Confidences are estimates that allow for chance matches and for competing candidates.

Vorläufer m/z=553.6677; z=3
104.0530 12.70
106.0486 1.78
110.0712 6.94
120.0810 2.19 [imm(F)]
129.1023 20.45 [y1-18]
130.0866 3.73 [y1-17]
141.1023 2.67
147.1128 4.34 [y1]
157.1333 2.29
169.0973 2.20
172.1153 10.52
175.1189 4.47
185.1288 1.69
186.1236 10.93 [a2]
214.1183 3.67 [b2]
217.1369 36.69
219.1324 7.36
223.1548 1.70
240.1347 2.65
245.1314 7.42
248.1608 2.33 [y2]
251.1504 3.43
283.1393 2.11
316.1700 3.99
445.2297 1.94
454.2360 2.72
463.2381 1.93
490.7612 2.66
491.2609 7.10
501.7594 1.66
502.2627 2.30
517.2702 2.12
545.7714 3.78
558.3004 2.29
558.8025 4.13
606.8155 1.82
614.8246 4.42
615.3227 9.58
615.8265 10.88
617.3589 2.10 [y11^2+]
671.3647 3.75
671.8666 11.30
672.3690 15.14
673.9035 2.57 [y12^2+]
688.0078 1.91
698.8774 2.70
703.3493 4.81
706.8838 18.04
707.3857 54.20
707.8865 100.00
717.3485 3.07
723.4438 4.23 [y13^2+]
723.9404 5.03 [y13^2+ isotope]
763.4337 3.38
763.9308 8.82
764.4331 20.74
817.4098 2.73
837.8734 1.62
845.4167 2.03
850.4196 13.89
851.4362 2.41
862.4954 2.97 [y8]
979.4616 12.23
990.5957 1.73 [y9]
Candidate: NVVIDKKFGSPLITK - highly likely
Modifications: none | Molecular formula: C77H131N19O21 | Error: +2.8 ppm | Bonds covered: 7 of 14 | Order not shown by the fragments: N1-V2, D5-K6, F8-I13
Likely also present: KEFWENVR (2+), giving 175.1189 (y1) | 517.2702 (y4) | 703.3493 (y5) | 850.4196 (y6) | 979.4616 (y7)

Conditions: The sample originates from Akkermansia muciniphila ATCC BAA-835. The proteins had been digested by trypsin. Fragment spectra were generated by HCD and measured on Orbitrap Exploris 480.